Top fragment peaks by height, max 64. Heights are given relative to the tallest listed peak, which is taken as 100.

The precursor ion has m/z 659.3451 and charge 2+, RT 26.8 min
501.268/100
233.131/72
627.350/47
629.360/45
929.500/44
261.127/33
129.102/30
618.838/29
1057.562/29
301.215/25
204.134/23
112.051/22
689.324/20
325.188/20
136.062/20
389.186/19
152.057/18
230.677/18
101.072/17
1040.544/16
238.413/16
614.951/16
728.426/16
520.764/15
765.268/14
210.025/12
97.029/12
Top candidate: M(+15.99)LQSNVKPAEGK
Certainty: confident, 99%
Close rivals: none in contention
PTMs: oxidation on M1
Molecular formula: C55H96N16O19S
Calculated mass: 1316.6758 Da
Protein match: Putative Myo-inositol-1-phosphate synthase (PBR_0468, D8DUI8)
Position in protein: 1-12
Taxon: Segatella baroniae
Measured neutral mass: 1316.676 Da
Order not fixed by the main ion series: M1-L2, S4-N5, P8-E10, G11-K12
Peaks accounted for:
ion	m/z
y_5	501.27
a_2	233.13
y_6	629.36
y_9	929.50
b_2	261.13
y_1-H2O	129.10
y_10	1057.56
y_2	204.13
b_6	689.32
b_3-CH4SO	325.19
b_3	389.19
imm. Q	101.07
y_10-NH3	1040.54
y_7	728.43
y_10-NH3++	520.76

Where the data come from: The sample material stems from Segatella baroniae B14. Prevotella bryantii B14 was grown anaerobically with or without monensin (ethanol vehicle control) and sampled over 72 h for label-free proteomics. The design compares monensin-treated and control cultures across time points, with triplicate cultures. The sample: strain: B14; material: cells; medium: M2-B. The digestion used trypsin. Instrument: Q Exactive HF, HCD.